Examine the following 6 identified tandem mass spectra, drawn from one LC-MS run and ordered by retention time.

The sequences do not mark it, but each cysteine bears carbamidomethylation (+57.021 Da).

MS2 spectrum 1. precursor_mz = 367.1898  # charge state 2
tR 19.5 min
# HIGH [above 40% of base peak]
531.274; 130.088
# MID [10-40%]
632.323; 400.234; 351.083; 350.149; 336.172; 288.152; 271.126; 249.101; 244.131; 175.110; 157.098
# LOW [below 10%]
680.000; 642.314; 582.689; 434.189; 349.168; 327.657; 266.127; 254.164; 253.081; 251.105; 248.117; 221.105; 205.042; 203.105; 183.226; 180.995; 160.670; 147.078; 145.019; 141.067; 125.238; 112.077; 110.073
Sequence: TTMRPQ
Match confidence: 98%
Backbone bonds with an ion: 5 of 5 | Protein match: S-methyl-5'-thioadenosine phosphorylase (MTAP, Q13126)
Marked peaks:
y1 147.078
a2 175.110
b2 203.105
y2 244.131
internal RP 254.164
internal MR 288.152
y3 400.234
y4 531.274
y5 632.323

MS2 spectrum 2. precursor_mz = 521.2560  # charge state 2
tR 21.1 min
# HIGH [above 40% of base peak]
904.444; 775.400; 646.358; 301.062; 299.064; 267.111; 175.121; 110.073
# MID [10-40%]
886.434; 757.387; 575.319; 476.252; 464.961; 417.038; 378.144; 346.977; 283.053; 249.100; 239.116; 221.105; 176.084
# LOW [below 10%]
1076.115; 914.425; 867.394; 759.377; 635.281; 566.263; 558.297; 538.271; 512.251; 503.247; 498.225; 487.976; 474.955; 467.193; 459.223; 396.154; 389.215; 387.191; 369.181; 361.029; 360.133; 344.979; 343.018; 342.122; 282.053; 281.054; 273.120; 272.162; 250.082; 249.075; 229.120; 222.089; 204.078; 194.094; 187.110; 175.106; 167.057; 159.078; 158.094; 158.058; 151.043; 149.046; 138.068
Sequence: HEEAVSVDR
Match confidence: 99%
Backbone bonds with an ion: 7 of 8 | Protein match: S-methyl-5'-thioadenosine phosphorylase (MTAP, Q13126)
Marked peaks:
immonium H 110.073
y1-NH3 158.094
y1 175.121
internal VS 187.110
a2 239.116
b2-H2O 249.100
b2 267.111
y2-NH3 273.120
b3-H2O 378.144
internal EAVS 387.191
y3 389.215
b3 396.154
y4-NH3 459.223
b4 467.193
y4 476.252
p-H2O²⁺ 512.251
y5-NH3 558.297
b5 566.263
y5 575.319
b6-H2O 635.281
y6 646.358
y7-H2O 757.387
y7 775.400
b8 867.394
y8-H2O 886.434
y8 904.444

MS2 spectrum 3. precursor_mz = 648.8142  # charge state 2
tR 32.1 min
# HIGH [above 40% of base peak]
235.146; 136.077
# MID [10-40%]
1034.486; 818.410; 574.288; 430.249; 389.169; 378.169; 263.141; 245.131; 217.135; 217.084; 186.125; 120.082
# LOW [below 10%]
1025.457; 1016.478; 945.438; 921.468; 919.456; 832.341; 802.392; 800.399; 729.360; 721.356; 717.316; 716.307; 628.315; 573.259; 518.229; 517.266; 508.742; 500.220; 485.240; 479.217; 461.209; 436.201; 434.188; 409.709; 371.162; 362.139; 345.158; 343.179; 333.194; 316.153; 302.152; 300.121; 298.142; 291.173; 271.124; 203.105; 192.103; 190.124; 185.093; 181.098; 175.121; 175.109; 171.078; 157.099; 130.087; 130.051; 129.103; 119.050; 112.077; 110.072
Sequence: YVDTPFGKPSDA
Match confidence: 99%
Backbone bonds with an ion: 7 of 11 | Protein match: S-methyl-5'-thioadenosine phosphorylase (MTAP, Q13126)
Marked peaks:
immonium F 120.082
immonium Y 136.077
internal PS-CO 157.099
internal PS 185.093
internal GK 186.125
internal DT 217.084
a2 235.146
b2-H2O 245.131
b2 263.141
internal VDT-H2O 298.142
internal PSD 300.121
internal PFG 302.152
internal VDT 316.153
internal FGK 333.194
y4-H2O 371.162
b3 378.169
y4 389.169
y8²⁺ 409.709
internal PFGK 430.249
b4-H2O 461.209
b4 479.217
y10-H2O²⁺ 508.742
y5 517.266
y6 574.288
y7 721.356
y8-H2O 800.399
y8 818.410
y9 919.456
y10-H2O 1016.478
y10 1034.486

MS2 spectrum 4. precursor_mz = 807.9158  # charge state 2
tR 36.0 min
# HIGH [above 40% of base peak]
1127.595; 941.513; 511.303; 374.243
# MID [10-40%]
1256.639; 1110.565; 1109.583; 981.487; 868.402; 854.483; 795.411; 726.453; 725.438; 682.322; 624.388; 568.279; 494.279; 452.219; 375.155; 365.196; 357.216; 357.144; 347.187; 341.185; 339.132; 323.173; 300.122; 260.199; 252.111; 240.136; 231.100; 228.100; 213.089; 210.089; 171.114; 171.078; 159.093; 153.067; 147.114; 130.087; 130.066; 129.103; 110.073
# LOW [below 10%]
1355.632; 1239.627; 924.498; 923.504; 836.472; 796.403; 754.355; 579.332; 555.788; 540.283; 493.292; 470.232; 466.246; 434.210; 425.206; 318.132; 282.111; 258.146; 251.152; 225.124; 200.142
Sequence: IGSTEWSETLHNLK
Match confidence: 99%
Backbone bonds with an ion: 12 of 13 | Protein match: S-methyl-5'-thioadenosine phosphorylase (MTAP, Q13126)
Marked peaks:
immonium H 110.073
y1-H2O 129.103
y1-NH3 130.087
y1 147.114
immonium W 159.093
b2 171.114
internal TE-H2O 213.089
internal TE 231.100
b3-H2O 240.136
internal LH 251.152
internal HN 252.111
b3 258.146
y2 260.199
internal STE-H2O 300.122
internal STE 318.132
b4-H2O 341.185
y3-NH3 357.216
internal LHN 365.196
y3 374.243
internal GSTE 375.155
internal TLHN 466.246
b5-H2O 470.232
y4-H2O 493.292
y4-NH3 494.279
y4 511.303
y9-NH3²⁺ 555.788
y5 624.388
y6 725.438
y7-H2O 836.472
y7 854.483
y8-H2O 923.504
y8 941.513
y9-H2O 1109.583
y9-NH3 1110.565
y9 1127.595
y10 1256.639
b12 1355.632

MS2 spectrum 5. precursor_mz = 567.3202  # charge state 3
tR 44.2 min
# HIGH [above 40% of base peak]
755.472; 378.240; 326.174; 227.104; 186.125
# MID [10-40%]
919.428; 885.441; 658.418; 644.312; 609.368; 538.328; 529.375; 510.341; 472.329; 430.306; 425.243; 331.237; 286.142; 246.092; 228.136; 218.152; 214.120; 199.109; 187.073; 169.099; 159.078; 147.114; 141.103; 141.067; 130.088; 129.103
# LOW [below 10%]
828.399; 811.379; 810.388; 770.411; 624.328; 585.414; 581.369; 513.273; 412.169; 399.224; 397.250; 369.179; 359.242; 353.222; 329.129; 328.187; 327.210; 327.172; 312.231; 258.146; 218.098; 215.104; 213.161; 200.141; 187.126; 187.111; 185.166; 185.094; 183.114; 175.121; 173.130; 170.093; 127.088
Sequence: ADVINMTTVPEVVLAK
Match confidence: 99%
Backbone bonds with an ion: 12 of 15 | Protein match: S-methyl-5'-thioadenosine phosphorylase (MTAP, Q13126)
Marked peaks:
y1-H2O 129.103
y1-NH3 130.088
y1 147.114
a2 159.078
internal VI-CO 185.166
b2 187.073
internal DV-CO 187.111
internal PE-CO 199.109
y2-H2O 200.141
internal VI 213.161
internal DV 215.104
internal NM-CO 218.098
y2 218.152
internal PE 227.104
internal IN 228.136
internal NM 246.092
a3 258.146
b3 286.142
internal VVL 312.231
internal VPE 326.174
internal DVI 328.187
y3 331.237
y7²⁺ 378.240
b4 399.224
internal VPEV 425.243
y4 430.306
b5 513.273
y5 529.375
internal PEVVL 538.328
internal PEVVLA 609.368
b6 644.312
y6 658.418
y7 755.472
b8-H2O 828.399

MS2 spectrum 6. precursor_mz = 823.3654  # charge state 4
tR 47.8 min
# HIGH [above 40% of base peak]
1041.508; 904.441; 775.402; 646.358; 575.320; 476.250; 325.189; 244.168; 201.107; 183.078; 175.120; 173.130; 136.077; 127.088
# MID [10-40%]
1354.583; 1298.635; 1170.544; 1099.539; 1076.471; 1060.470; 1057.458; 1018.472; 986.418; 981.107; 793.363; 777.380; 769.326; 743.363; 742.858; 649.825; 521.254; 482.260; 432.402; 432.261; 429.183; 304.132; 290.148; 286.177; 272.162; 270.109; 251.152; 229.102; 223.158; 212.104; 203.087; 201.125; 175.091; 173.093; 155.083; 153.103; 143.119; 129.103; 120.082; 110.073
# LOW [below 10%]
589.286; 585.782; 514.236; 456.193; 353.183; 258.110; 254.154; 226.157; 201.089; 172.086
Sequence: (carb)-AGICYASIAMATDYDCWKEHEEAVSVDR
Match confidence: 90%
Backbone bonds with an ion: 11 of 27 | Protein match: S-methyl-5'-thioadenosine phosphorylase (MTAP, Q13126)
Marked peaks:
immonium H 110.073
immonium Y 136.077
y1 175.120
internal ASI-H2O 254.154
internal ASI 272.162
internal VSV 286.177
y2 290.148
y4 476.250
y9²⁺ 521.254
y5 575.320
y10²⁺ 585.782
y6 646.358
y11²⁺ 649.825
y12²⁺ 742.858
y12²⁺ isotope 743.363
y7 775.402
y8 904.441
y9 1041.508
y10 1170.544
y11 1298.635

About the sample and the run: The sample was sourced from Homo sapiens. Method used for fragmentation: HCD.